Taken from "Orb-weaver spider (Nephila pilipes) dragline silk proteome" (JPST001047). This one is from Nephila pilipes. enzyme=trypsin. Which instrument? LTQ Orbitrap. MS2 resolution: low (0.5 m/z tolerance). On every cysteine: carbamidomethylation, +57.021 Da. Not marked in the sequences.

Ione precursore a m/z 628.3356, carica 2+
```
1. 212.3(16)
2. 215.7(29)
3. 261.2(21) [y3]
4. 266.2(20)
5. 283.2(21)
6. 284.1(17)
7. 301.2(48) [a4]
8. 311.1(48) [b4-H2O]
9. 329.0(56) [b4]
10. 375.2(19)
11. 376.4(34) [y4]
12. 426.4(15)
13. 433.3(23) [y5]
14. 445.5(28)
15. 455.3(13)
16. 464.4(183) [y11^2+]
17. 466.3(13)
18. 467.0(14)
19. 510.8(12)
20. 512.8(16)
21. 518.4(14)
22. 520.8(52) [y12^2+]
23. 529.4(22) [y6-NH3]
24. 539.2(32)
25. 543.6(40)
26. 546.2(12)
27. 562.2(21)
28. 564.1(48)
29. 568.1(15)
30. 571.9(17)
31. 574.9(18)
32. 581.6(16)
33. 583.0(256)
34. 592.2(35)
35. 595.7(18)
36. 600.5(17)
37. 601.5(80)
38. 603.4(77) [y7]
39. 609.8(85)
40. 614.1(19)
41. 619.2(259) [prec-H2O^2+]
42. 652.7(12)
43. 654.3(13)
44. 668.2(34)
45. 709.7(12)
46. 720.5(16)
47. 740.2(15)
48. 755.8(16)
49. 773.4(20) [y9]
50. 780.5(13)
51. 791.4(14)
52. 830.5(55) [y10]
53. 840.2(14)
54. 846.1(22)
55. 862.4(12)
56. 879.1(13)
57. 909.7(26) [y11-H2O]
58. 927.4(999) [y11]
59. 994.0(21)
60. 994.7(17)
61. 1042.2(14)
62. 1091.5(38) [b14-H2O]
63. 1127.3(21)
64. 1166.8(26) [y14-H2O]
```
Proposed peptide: AGSLPGGLGLGDGGK 99%
Mods: none
Elemental formula: C53H90N16O19
Error: -0.1 ppm
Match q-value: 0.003
Species: Nephila pilipes
Peptide ends: one end was not made by the enzyme